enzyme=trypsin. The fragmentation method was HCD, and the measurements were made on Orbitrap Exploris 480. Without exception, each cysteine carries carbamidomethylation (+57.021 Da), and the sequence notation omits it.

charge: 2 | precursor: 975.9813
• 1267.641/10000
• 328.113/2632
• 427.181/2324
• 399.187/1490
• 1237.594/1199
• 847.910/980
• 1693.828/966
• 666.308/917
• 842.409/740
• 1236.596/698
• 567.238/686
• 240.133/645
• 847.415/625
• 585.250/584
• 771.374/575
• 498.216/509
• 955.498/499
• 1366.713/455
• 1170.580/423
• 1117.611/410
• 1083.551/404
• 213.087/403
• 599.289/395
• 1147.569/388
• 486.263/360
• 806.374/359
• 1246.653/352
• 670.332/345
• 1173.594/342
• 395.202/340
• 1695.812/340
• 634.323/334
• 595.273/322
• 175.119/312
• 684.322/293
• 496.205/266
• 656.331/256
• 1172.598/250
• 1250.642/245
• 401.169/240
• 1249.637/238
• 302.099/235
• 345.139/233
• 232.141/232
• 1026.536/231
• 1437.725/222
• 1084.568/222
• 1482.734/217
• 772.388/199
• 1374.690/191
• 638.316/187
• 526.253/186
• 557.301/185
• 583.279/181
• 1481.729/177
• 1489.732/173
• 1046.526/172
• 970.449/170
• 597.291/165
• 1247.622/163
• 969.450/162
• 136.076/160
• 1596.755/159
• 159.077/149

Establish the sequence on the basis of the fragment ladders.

Neutral precursor mass: 1949.948 Da, from m/z 975.9813 at charge 2+.

y series, read from the C-terminus, starting from water plus a proton (19.018):
y1 175.119: +156.101 = R
y2 232.141: +57.022 = G
y3 395.202: +163.061 = Y
y5 599.289: +204.087 = a mass that would fit F + G
y6 670.332: +71.043 = A
y7 771.374: +101.042 = T
y8 842.409: +71.035 = A
y9 955.498: +113.089 = L/I
y10 1026.536: +71.038 = A
y11 1083.551: +57.015 = G
y12 1170.580: +87.029 = S
y13 1267.641: +97.061 = P
y14 1366.713: +99.072 = V
y15 1481.729: +115.016 = D
y16 1596.755: +115.026 = D
y17 1693.828: +97.073 = P
The gap from the last y ion to the whole peptide (MH+) is 257.13, which corresponds to a mass that would fit A + W, or E + K

b-ion series, N-terminus onward, starting at 1.007 (a proton):
b2 159.077: +158.070 = a mass that would fit A + S, or G + T
b? 585.250: +426.173 = residues left unassigned
b? 684.322: +99.072 = V

Joining the ladders at b 159.077 and y 1693.828: 99.06 = V

From these steps alone: {158.070}VPDDVPSGALATA{204.087}YGR. L = Leu or Ile.

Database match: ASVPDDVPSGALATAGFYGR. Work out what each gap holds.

AS weighs 158.069, for the gap of 158.070.
GF weighs 204.090, for the gap of 204.087.
Calculated mass 1949.948 Da; observed 1949.948 Da.

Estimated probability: 0.99
Ions assigned: Y immonium 136.076, b(2) 159.077, y(1) 175.119, internal-PD 213.087, y(2) 232.141, b(3)-H2O 240.133, internal-PDD 328.113, y(3) 395.202, internal-SVPD 399.187, internal-VPDD 427.181, b(6)-H2O 567.238, b(6) 585.250, y(5) 599.289, y(13)++ 634.323, b(7)-H2O 666.308, y(6) 670.332, b(7) 684.322, y(7) 771.374, y(8) 842.409, y(17)++ 847.415, y(17)++ 13C 847.910, y(9) 955.498, y(10) 1026.536, y(11) 1083.551, y(12) 1170.580, y(13)-H2O 1249.637, y(13)-H2O 13C 1250.642, y(13) 1267.641, y(14) 1366.713, y(15) 1481.729, y(15) 13C 1482.734, y(16) 1596.755, y(17) 1693.828
Further peaks fit a co-eluting peptide: EIGYDGAVTNEFVAPVDR (2+), giving y(4) 486.263, y(5) 557.301, y(9) 1046.526, y(10) 1147.569, y(14) 1489.732